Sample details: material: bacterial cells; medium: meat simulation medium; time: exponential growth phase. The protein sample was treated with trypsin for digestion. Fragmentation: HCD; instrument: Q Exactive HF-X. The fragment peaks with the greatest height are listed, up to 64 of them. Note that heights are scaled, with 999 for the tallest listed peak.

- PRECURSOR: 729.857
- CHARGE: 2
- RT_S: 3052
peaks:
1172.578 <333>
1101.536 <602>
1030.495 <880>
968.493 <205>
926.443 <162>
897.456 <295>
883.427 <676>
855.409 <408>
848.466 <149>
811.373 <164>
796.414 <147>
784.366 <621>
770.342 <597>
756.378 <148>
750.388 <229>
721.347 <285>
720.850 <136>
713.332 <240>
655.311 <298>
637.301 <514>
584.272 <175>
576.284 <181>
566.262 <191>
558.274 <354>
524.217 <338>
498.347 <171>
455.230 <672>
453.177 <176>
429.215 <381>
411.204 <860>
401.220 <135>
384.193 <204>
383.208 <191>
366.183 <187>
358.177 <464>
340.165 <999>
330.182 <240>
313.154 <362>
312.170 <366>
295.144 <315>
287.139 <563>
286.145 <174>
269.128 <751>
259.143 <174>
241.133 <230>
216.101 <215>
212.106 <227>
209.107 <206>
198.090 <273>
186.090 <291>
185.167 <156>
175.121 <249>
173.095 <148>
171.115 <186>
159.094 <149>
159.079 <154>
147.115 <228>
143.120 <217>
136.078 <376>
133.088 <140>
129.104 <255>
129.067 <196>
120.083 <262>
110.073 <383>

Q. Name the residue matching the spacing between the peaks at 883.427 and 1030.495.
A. The gap amounts to 147.068; the matching residue is phenylalanine (F) at residue mass 147.068.

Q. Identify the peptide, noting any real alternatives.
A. AGGTAAFIDAEHALD, probability 98%

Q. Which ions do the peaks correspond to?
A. 340.165 (b5-H2O) | 1030.495 (y9) | 411.204 (b6-H2O) | 269.128 (b4-H2O) | 883.427 (y8) | 455.230 (y4) | 1101.536 (y10) | 770.342 (y7) | 287.139 (b4) | 637.301 (y6-H2O) | 358.177 (b5) | 110.073 (imm(H)) | 429.215 (b6) | 558.274 (b7-H2O) | 1172.578 (y11) | 655.311 (y6) | 186.090 (b3) | 721.347 (p-NH3++) | 198.090 (int(GGT-H2O)) | 120.083 (imm(F)) | 330.182 (a5) | 216.101 (int(GGT)) | 209.107 (int(HA)) | 129.067 (b2) | 566.262 (y5-H2O) | 576.284 (b7) | 453.177 (int(DAEH)) | 584.272 (y5) | 259.143 (a4) | 159.079 (int(GT)) | 173.095 (int(TA)) | 720.850 (p-H2O++) | 401.220 (a6)

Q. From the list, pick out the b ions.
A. b2, b3, b4, b5, b6 and b7.

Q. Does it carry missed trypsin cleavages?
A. Zero missed sites.

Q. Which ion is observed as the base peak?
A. m/z: 340.165 | Ion: b5-H2O | Description: the first 5 residues (AGGTA), charge 1+ after loss of water

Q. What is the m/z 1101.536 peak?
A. m/z: 1101.536 | Ion: y10 | Description: the last 10 residues (AFIDAEHALD), charge 1+